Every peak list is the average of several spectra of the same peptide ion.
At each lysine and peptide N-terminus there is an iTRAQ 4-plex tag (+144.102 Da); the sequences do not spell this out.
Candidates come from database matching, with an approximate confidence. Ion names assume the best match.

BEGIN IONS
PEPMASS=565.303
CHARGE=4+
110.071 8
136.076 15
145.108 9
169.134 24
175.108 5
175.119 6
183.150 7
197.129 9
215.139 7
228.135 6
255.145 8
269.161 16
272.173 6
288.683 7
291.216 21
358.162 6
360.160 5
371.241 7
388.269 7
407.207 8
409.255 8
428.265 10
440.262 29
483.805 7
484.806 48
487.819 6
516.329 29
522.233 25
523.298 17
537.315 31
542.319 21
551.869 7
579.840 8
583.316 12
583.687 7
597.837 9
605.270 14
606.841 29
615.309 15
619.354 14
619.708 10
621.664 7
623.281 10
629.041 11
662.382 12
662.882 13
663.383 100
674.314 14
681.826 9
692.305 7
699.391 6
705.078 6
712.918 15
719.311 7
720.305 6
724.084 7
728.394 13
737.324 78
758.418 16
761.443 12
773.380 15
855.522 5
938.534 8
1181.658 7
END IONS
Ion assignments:
291.22 → y1+
855.52 → y4+
428.27 → y4++
484.81 → y5++
542.32 → y6++
606.84 → y7++
663.38 → y8++
712.92 → y9++
761.44 → y10++
407.21 → b2+
522.23 → b3+
623.28 → b4+
737.32 → b5+
597.84 → y7-H2O++
605.27 → b4-H2O+
719.31 → b5-H2O+
720.31 → b5-NH3+
169.13 → internal PV-CO
197.13 → internal PV
358.16 → internal LED
136.08 → imm. Y
145.11 → tag ion
Best candidate: FDDTNPVLEDIKYEK 0.99
Chemical formula: C94[13C]9H160N21[15N]3O32; Share of listed intensity explained: 52%; Bond coverage: 11 of 14; Order not shown by the fragments: F1-D2, K12-E14

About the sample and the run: Source species: Plasmodium falciparum. Fragmentation type: HCD.